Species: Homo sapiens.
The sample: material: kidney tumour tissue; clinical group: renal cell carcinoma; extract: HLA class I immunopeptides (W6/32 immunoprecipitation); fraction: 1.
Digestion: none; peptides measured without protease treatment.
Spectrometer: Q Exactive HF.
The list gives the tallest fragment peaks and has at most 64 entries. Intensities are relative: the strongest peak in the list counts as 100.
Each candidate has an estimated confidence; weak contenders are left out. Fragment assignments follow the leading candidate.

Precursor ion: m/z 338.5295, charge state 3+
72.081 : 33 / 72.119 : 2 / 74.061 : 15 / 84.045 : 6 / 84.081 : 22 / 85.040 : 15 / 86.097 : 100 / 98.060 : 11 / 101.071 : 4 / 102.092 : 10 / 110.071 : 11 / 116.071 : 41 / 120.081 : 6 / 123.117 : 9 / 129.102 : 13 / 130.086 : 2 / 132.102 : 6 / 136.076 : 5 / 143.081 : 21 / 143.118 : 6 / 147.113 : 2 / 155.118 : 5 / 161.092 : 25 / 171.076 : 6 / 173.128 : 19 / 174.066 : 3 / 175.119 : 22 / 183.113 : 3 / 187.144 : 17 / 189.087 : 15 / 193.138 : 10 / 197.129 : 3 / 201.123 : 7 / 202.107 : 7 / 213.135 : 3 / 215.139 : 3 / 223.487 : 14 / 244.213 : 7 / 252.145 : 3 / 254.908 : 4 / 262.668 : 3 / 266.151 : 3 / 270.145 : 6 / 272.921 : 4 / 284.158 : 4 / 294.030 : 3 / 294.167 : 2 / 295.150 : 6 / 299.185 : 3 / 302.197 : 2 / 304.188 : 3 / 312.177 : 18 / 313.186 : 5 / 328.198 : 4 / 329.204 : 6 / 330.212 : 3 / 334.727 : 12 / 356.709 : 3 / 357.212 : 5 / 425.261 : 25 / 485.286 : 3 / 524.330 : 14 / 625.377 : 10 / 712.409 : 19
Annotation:
m/z 175.119: y1+
m/z 312.177: y2+
m/z 425.261: y3+
m/z 213.135: y3++
m/z 524.330: y4+
m/z 262.668: y4++
m/z 625.377: y5+
m/z 712.409: y6+
m/z 356.709: y6++
m/z 189.087: b2+
m/z 294.167: y2-H2O+
m/z 295.150: y2-NH3+
m/z 304.188: y5-H2O++
m/z 171.076: b2-H2O+
m/z 284.158: b3-H2O+
m/z 161.092: a2+
m/z 173.128: LS-CO internal
m/z 183.113: LS-H2O internal
m/z 187.144: TL-CO internal
m/z 197.129: TL-H2O internal
m/z 201.123: LS internal
m/z 215.139: TL internal
m/z 72.081: V immonium
m/z 74.061: T immonium
m/z 86.097: L/I immonium
m/z 110.071: H immonium
Suggested sequence: STLSTVIHR
How sure: near certain
Formula: C43H76N14O14
Theoretical neutral mass: 1012.5665 Da
Share of listed intensity explained: 57%
Bonds covered: 7 of 8
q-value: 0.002
Protein match: Growth factor receptor-bound protein 10 (GRB10, Q13322)
Location: 481-489
Organism: Homo sapiens
Precursor neutral mass: 1012.567 Da
Order not fixed by the main ion series: S1-T2